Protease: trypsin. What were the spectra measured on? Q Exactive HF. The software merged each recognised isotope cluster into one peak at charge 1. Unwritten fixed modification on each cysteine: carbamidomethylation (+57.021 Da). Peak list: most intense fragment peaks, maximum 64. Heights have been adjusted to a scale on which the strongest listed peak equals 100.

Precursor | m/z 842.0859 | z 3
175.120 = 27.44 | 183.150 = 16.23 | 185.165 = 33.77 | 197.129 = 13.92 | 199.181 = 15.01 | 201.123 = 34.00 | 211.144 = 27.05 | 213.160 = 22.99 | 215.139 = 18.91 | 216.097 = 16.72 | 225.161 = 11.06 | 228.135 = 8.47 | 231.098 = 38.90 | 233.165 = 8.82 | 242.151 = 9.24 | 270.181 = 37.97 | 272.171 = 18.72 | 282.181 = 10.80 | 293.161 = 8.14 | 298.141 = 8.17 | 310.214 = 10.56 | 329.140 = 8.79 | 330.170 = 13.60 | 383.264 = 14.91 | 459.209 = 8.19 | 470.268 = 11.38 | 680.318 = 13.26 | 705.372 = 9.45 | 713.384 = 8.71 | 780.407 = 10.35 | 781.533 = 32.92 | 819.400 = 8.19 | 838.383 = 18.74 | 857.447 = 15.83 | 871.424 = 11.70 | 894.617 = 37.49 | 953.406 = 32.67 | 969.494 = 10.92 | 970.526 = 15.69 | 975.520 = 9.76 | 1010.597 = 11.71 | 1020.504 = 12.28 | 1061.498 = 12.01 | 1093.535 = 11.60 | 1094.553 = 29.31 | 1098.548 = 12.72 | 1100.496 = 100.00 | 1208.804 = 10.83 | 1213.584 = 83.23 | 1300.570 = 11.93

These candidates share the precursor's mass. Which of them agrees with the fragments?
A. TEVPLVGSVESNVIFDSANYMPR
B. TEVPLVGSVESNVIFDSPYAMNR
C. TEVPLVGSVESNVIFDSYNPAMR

Selected: A, TEVPLVGSVESNVIFDSANYMPR. Matched fragment ions of the b and y series: 11 for A, 9 for B and 9 for C.

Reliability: 99%
Fragment annotation: {"y1": 175.12, "b2": 231.10, "internal LVG": 270.18, "y2": 272.17, "internal VPL": 310.21, "b3": 330.17, "y5": 680.32, "y7": 838.38, "y15(2+)": 871.42, "y8": 953.41, "b11": 1098.55, "y9": 1100.50, "y10": 1213.58}